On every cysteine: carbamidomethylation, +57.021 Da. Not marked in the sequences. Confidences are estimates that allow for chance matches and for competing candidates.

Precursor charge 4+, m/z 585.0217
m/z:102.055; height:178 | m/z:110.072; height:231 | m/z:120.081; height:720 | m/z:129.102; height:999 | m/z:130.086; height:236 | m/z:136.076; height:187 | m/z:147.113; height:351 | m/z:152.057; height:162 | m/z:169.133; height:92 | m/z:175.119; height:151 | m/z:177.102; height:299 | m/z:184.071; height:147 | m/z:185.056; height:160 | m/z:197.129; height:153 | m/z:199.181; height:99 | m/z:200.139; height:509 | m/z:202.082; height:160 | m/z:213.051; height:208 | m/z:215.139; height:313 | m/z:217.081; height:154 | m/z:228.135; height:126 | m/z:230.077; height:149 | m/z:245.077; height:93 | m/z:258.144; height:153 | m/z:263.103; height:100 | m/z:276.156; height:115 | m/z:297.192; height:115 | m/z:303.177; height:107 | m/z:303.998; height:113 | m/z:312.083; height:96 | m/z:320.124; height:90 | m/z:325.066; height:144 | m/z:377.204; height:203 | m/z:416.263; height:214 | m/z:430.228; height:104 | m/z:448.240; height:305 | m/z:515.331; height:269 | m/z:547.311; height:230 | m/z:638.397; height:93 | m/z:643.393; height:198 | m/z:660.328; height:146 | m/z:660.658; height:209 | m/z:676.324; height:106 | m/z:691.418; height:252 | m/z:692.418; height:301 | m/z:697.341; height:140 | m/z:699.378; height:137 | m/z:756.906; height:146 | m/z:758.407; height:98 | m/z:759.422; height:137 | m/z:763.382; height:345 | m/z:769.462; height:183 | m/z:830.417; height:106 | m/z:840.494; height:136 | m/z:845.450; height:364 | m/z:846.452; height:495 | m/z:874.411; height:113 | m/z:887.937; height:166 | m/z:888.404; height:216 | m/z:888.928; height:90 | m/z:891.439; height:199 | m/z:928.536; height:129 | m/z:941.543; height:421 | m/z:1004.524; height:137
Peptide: NDEGFDFDKQHLQSEVATEK
Posterior probability: 99%
Not ruled out: none
Mods: none
Precursor mass error: +0.9 ppm
Share of listed intensity explained: 45%
Bonds covered: 13 of 19
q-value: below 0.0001
Protein match: DUF262 domain-containing protein (HCBAA847_0939, A0AAI8MIL9)
Position in protein: 119-138
Peak assignments: immonium E 102.055, immonium H 110.072, immonium F 120.081, y1-H2O 129.102, y1-NH3 130.086, y1 147.113, a2 202.082, b2-NH3 213.051, b2 230.077, y2-H2O 258.144, y2 276.156, int GFD 320.124, y3 377.204, y4-H2O 430.228, y4 448.240, y5 547.311, y17³⁺ 660.328, y17³⁺ isotope 660.658, y12²⁺ 699.378, y7 763.382, y14²⁺ 830.417, y8-NH3 874.411, y15²⁺ 887.937, y8 891.439, y9 1004.524

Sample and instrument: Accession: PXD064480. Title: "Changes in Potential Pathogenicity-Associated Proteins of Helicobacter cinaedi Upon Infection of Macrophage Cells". Species: Helicobacter cinaedi CCUG 18818 = ATCC BAA-847. Digestion enzyme: trypsin. MS used: Q Exactive HF.